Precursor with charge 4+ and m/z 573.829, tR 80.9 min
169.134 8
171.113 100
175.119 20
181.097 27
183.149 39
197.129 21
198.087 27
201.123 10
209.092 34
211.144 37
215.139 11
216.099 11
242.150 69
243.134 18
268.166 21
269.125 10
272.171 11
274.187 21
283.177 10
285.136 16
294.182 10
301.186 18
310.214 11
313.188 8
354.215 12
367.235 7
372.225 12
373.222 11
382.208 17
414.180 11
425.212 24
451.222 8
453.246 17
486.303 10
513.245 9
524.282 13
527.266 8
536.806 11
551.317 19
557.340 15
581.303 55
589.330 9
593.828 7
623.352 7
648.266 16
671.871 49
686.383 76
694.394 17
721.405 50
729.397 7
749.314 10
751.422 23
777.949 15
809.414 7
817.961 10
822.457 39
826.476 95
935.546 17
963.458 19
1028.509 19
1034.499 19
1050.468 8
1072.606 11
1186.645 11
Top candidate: GLAAGTGLPLVGVNHLAGHALTPR 99%
Monoisotopic mass: 2291.2862 Da
Intensity explained: 61%
Cleavages seen: 18 of 23
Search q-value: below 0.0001
Observed mass: 2291.287 Da
Ions assigned: 175.119 = y1 +R; 272.171 = y2 +P; 373.222 = y3 +T; 486.303 = y4 +L; 557.340 = y5 +A; 694.394 = y6 +H; 751.422 = y7 +G; 822.457 = y8 +A; 935.546 = y9 +L; 1072.606 = y10 +H; 536.806 = y10^2+; 1186.645 = y11 +N; 593.828 = y11^2+; 671.871 = y13^2+ +GV; 721.405 = y14^2+ +V; 777.949 = y15^2+ +L; 826.476 = y16^2+ +P; 551.317 = y16^3+; 171.113 = b2 +GL; 242.150 = b3 +A; 313.188 = b4 +A; 817.961 = y16-NH3^2+; 453.246 = b6-H2O; 623.352 = b8-H2O; 183.149 = int(LP-CO); 197.129 = int(LT-H2O); 198.087 = int(GTG-H2O); 211.144 = int(LP); 215.139 = int(LT); 216.099 = int(GTG); 268.166 = int(GLP); 310.214 = int(PLV); 367.235 = int(PLVG)
Probable second peptide in the scan: IEFHLATTDLGVSYR/3 at m/z 574.64, with 243.134 = b2; 425.212 = y3; 524.282 = y4; 527.266 = b4; 581.303 = y5; 809.414 = y7; 1028.509 = b9

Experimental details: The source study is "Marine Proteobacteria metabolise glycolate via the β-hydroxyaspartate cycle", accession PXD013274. The sample was prepared from Paracoccus denitrificans PD1222. Conditions of this sample: strain: PD1222; material: cells; time: mid-exponential phase; extract: SDS lysate, tryptic peptides (SP3). Proteolysis was carried out with trypsin. Run on Q Exactive.